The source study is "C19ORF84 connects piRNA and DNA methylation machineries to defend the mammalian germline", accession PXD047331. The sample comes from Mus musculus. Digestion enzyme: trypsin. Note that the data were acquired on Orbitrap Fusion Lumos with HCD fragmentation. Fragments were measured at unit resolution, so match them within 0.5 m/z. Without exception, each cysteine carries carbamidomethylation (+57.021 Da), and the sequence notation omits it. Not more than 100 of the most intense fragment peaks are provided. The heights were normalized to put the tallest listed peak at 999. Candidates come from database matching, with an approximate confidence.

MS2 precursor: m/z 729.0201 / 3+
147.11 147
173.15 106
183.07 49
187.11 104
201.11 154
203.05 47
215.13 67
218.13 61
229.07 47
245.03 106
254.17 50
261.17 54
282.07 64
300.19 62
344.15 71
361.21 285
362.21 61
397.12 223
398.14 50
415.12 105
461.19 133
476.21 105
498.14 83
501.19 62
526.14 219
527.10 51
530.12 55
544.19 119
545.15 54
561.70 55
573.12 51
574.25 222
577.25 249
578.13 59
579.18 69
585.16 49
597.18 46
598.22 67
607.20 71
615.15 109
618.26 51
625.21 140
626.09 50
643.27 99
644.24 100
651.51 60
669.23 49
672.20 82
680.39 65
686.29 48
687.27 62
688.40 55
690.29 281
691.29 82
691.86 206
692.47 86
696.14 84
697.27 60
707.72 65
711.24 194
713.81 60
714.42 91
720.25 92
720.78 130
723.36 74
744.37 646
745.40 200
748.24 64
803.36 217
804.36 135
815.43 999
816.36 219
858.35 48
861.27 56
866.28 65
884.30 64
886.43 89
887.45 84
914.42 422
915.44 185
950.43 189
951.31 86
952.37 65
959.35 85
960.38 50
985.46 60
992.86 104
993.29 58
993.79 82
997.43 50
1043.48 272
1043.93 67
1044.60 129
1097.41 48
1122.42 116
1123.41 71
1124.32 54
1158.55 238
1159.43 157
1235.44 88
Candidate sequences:
1. VTEENKEEYIM[+15.9949]LLTDWR - 0.99
Mods: oxidation on M11
Elemental formula: C96H149N23O33S
Calculated mass: 2184.0409 Da
Intensity explained: 29%
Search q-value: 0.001
From protein: NEDD4-like E3 ubiquitin-protein ligase WWP2 (Wwp2, Q9DBH0)
Residues: 696-712
Measured neutral mass: 2184.038 Da
Residues the ladder does not order: E3-E8, W16-R17
Fragment assignments: y2 361.21 | y3 476.21 | y4 577.25 | y5 690.29 | y6 803.36 | y7 950.43 | y15++ 992.86 | y16++ 1043.48 | y16+++ 696.14 | b2 201.11 | b8 959.35 | b9 1122.42 | b9++ 561.70 | b10 1235.44 | b10++ 618.26 | b11++ 691.86 | b12++ 748.24 | y2-NH3 344.15 | b2-H2O 183.07 | a2 173.15 | y2 13C 362.21 | y4 13C 578.13 | y5 13C 691.29 | y6 13C 804.36 | y7 13C 951.31 | b8 13C 960.38 | b9 13C 1123.41